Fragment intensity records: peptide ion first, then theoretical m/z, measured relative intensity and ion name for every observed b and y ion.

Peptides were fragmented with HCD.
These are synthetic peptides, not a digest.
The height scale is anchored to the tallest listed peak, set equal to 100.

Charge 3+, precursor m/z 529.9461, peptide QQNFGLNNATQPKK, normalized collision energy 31
372.261 <100%> y3
535.801 <84%> y10^2+
601.367 <75%> y5
672.404 <45%> y6
450.749 <42%> y8^2+
786.447 <35%> y7
666.357 <32%> y12^2+
609.336 <32%> y11^2+
900.490 <30%> y8
575.257 <26%> b5
147.113 <23%> y1
507.291 <17%> y9^2+
257.124 <12%> b2
688.341 <11%> b6
393.727 <11%> y7^2+
500.319 <10%> y4
1070.595 <8%> y10
275.208 <8%> y2
336.706 <7%> y6^2+
371.167 <5%> b3
802.384 <5%> b7
301.187 <5%> y5^2+
721.363 <3%> b13^2+
730.386 <2%> y13^2+
1013.574 <2%> y9
186.634 <1%> y3^2+
916.427 <1%> b8

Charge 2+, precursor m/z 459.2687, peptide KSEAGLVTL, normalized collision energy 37
233.150 <100%> y2
132.102 <84%> y1
586.320 <82%> b6
685.388 <30%> b7
473.235 <24%> b5
416.214 <9%> b4
343.198 <8%> b7^2+
345.177 <7%> b3
216.134 <6%> b2
786.436 <5%> b8

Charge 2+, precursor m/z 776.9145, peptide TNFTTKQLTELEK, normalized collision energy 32
216.098 <100%> b2
147.113 <52%> y1
1089.615 <44%> y9
1190.663 <39%> y10
988.567 <35%> y8
669.369 <32%> y11^2+
363.166 <32%> b3
860.472 <30%> y7
732.414 <29%> y6
619.330 <19%> y5
1164.589 <19%> b10
934.499 <19%> b8
276.155 <18%> y2
389.239 <15%> y3

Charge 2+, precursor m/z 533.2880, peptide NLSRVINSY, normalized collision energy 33
838.442 <100%> y7
797.463 <59%> b7
182.081 <56%> y1
269.113 <46%> y2
683.420 <43%> b6
570.336 <34%> b5
228.134 <23%> b2
884.495 <20%> b8
471.267 <17%> b4
751.410 <7%> y6
383.156 <6%> y3
951.526 <5%> y8
315.166 <2%> b3
285.672 <2%> b5^2+
399.235 <2%> b7^2+
442.751 <2%> b8^2+
342.214 <1%> b6^2+
236.137 <1%> b4^2+
595.309 <1%> y5

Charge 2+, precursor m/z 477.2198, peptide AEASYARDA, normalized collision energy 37
753.353 <100%> y7
682.315 <63%> y6
201.087 <62%> b2
432.220 <30%> y4
595.283 <28%> y5
882.395 <9%> y8
864.385 <8%> b8

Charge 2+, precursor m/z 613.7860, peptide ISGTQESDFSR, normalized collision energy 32
1113.481 <100%> y10
740.321 <96%> y6
1026.449 <93%> y9
611.278 <73%> y5
868.380 <60%> y7
201.123 <43%> b2
409.219 <42%> y3
524.246 <18%> y4
175.119 <18%> y1
969.427 <16%> y8
262.151 <14%> y2
485.217 <11%> y8^2+
258.145 <10%> b3
359.193 <8%> b4
434.693 <6%> y7^2+

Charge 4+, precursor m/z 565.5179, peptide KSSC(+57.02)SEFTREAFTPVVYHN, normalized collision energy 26
766.346 <100%> b13^2+
364.690 <83%> y6^2+
715.822 <73%> b12^2+
133.061 <65%> y1
532.251 <55%> y4
728.373 <47%> y6
642.288 <34%> b11^2+
631.320 <22%> y5
433.183 <19%> y3
270.120 <16%> y2
790.896 <12%> y13^2+
864.406 <10%> b15^2+
511.233 <6%> b13^3+
606.769 <6%> b10^2+
415.214 <5%> y7^2+
527.600 <5%> y13^3+